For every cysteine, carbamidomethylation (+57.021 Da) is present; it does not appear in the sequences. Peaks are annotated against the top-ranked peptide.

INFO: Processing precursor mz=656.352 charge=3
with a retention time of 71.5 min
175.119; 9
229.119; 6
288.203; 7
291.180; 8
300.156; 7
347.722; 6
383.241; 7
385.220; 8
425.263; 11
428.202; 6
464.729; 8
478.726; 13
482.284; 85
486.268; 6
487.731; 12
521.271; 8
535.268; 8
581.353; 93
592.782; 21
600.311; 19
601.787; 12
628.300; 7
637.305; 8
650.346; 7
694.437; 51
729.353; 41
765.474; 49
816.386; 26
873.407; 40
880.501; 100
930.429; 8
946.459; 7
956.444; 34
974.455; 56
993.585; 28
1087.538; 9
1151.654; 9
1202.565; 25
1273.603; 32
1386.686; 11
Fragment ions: [(175.119, "y1"), (288.203, "y2"), (425.263, "y3"), (482.284, "y4"), (581.353, "y5"), (291.180, "y5++"), (694.437, "y6"), (347.722, "y6++"), (765.474, "y7"), (383.241, "y7++"), (880.501, "y8"), (993.585, "y9"), (1151.654, "y11"), (385.220, "b3"), (486.268, "b4"), (600.311, "b5"), (729.353, "b6"), (816.386, "b7"), (873.407, "b8"), (974.455, "b9"), (487.731, "b9++"), (1087.538, "b10"), (1202.565, "b11"), (601.787, "b11++"), (1273.603, "b12"), (637.305, "b12++"), (1386.686, "b13"), (428.202, "b8-H2O++"), (956.444, "b9-H2O"), (478.726, "b9-H2O++"), (535.268, "b10-H2O++"), (592.782, "b11-H2O++"), (628.300, "b12-H2O++"), (946.459, "a9"), (650.346, "precursor-H2O+++"), (229.119, "internal VE"), (300.156, "internal LDA")]
Best hit: RVETNESGTLDALVGHIR (confidence 99%)
Mods: none
Chemical formula: C82H139N27O29
Share of listed intensity explained: 97%
Bond coverage: 15 of 17
Precursor neutral mass: 1966.034 Da

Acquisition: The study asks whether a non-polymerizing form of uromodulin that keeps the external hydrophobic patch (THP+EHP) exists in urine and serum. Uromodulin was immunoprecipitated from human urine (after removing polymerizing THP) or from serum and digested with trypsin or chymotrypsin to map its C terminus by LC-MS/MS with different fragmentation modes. Sample details: organism: Homo sapiens; method: Orbitrap Fusion Lumos, trypsin digest, EThcD. Proteolysis: trypsin. Fragmentation technique: HCD.